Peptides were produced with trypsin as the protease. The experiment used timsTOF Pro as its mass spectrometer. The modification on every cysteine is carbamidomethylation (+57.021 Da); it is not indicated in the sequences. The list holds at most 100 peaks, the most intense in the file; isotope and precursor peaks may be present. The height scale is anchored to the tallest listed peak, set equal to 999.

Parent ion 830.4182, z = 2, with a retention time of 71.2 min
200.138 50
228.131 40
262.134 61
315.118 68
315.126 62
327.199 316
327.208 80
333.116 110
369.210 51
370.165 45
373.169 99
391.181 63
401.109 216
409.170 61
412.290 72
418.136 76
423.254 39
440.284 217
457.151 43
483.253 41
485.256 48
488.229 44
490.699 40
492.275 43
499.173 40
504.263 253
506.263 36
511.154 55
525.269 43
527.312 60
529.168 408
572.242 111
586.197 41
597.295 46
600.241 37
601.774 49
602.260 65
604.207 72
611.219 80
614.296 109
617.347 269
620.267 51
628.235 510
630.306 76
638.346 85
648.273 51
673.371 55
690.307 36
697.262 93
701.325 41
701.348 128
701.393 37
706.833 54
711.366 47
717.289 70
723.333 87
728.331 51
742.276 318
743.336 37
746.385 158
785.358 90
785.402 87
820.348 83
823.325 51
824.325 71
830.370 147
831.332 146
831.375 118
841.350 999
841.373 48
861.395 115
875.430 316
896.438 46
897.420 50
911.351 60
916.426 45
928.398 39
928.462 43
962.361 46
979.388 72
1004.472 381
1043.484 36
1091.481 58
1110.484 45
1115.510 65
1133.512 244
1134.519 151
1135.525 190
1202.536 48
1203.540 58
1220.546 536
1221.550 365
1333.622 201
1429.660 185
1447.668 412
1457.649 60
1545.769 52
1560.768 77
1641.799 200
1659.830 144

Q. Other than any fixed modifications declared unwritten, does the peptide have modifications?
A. No, nothing to report.

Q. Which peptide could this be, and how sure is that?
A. VINLSEEEEILEDK
Confidence: high

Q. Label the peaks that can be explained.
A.
y2+ 262.134
b3+ 327.199
y3-H2O+ 373.169
y3+ 391.181
a4+ 412.290
b4-NH3+ 423.254
b4+ 440.284
internal EEIL 485.256
y4+ 504.263
b5+ 527.312
y10-H2O++ 601.774
y10-NH3++ 602.260
y5+ 617.347
b6-H2O+ 638.346
y6+ 746.385
b7+ 785.402
y7+ 875.430
b8-H2O+ 896.438
b8-NH3+ 897.420
y8+ 1004.472
b9+ 1043.484
y9-H2O+ 1115.510
y9+ 1133.512
y9+ isotope 1134.519
y9+ 2nd isotope 1135.525
y10-H2O+ 1202.536
y10-H2O+ isotope 1203.540
y10+ 1220.546
y10+ isotope 1221.550
y11+ 1333.622
y12-H2O+ 1429.660
y12+ 1447.668
y13+ 1560.768
p+ 1659.830

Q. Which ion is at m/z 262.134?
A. The signal at m/z 262.134 is annotated y2+: the last 2 residues (DK), charge 1+.

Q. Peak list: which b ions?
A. b3, b4, b5, b7 and b9.

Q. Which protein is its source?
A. Vitellogenin-2-like (LOC116055329, A0A8D0ADA5, Sander lucioperca), residues 1047 to 1060; it is shared, with other genes numbering 6.